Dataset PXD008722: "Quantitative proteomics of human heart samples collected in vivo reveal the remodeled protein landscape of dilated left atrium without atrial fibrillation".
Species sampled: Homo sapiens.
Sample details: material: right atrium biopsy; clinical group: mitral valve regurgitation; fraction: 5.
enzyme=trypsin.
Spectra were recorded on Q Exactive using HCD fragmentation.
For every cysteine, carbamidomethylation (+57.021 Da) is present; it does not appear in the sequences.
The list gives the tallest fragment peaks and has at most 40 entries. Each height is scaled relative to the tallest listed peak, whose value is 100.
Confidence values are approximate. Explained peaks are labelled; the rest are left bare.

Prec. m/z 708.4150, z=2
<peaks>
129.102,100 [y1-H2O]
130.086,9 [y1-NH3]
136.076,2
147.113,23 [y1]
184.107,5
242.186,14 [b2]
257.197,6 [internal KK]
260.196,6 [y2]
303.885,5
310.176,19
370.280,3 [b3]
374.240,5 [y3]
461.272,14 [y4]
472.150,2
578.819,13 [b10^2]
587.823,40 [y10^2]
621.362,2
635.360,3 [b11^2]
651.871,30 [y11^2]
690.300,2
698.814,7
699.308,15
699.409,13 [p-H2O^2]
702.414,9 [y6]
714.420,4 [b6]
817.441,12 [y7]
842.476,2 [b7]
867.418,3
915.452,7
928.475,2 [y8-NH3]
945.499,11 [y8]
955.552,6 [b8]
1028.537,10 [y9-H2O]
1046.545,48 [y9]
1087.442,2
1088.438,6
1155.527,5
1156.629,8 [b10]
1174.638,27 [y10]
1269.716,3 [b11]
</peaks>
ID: IKKTQDQISNIK, secure, 99%
PTMs: none
Molecular formula: C61H110N18O20
Precursor mass error: +0.8 ppm
Bonds covered: 11 of 11
Precursor neutral mass: 1414.815 Da
Stretches of unproven order: none